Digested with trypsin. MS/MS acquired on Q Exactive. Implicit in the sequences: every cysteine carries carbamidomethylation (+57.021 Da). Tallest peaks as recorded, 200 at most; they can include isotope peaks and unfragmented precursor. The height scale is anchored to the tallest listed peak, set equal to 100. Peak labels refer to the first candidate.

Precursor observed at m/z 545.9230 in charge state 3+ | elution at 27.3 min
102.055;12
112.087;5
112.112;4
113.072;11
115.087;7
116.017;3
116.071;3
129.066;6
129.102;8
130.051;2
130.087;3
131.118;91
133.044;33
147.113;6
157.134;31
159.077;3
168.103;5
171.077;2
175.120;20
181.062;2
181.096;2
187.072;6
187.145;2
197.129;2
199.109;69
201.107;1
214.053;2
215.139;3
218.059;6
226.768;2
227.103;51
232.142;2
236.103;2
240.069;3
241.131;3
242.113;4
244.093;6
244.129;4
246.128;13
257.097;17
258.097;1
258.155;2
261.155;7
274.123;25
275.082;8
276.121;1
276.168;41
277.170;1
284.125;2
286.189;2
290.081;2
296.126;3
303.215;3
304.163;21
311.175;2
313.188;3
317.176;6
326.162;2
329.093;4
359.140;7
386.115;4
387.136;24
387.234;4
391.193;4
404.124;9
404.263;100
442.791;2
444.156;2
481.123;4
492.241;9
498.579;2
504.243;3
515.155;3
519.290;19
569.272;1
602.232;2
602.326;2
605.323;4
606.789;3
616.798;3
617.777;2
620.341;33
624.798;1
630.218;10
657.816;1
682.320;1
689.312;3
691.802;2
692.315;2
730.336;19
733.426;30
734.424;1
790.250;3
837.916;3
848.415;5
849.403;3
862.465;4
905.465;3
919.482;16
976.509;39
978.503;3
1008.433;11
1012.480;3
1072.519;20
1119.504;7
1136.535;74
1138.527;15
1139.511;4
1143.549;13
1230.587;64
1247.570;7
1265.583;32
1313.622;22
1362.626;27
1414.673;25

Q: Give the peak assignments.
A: y1 (147.113), y2 (303.215), y3 (404.263), y4 (519.290), y5 (620.341), y6 (733.426), y7 (862.465), y8 (919.482), y9 (976.509), y10 (1136.535), y11 (1265.583), y12 (1362.626), b2 (274.123), y1-H2O (129.102), y1-NH3 (130.087), y2-NH3 (286.189), y3-NH3 (387.234), y5-H2O (602.326), y10-NH3 (1119.504), y11-H2O (1247.570), a2 (246.128), GGE internal (244.093), CGG internal (275.082), CPE internal (387.136), ECGG internal (404.124), PECG internal (444.156), PECGGE internal (630.218), immonium E (102.055), immonium R-NH3 (112.087), immonium C(cam) (133.044), y6 isotope (734.424)

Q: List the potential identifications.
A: ICPECGGELTDTRK
Confidence: high, 99%

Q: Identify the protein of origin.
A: Glycine--tRNA ligase (glyQS, A0A0B7GZ58, Treponema phagedenis), residues 116 to 129.

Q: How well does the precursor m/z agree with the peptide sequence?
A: +4.8 ppm, based on a calculated m/z of 545.9204.